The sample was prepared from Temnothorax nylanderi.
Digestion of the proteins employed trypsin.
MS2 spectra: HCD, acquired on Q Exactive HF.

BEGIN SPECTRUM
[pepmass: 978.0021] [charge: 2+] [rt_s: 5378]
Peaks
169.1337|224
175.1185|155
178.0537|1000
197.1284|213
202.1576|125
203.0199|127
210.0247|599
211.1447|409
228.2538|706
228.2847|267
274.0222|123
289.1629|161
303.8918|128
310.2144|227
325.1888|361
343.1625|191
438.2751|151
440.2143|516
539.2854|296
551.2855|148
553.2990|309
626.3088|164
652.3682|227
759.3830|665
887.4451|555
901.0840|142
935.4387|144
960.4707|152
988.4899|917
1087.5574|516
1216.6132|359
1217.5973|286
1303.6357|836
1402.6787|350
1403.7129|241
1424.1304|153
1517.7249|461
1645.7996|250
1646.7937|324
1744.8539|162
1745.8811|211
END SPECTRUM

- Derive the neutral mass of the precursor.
  That works out to 1953.990 Da: (m/z − 1.00728) × 2.

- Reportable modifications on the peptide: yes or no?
  Modifications to report: none.

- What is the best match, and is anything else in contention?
  LPVQDVSEVTGAPEMLGGR
Confidence: 0.99

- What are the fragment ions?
  988.4899 y10; 1303.6357 y13; 759.3830 y7; 887.4451 y9; 440.2143 internal-PVQD; 1087.5574 y11; 1517.7249 y15; 211.1447 b2; 325.1888 internal-PVQ; 1216.6132 y12; 1646.7937 y16 M+1; 553.2990 b5; 539.2854 internal-PVQDV; 1645.7996 y16; 652.3682 b6; 310.2144 b3; 169.1337 internal-PV-CO; 197.1284 internal-PV; 343.1625 internal-VQD; 1744.8539 y17; 289.1629 y3; 175.1185 y1; 438.2751 b4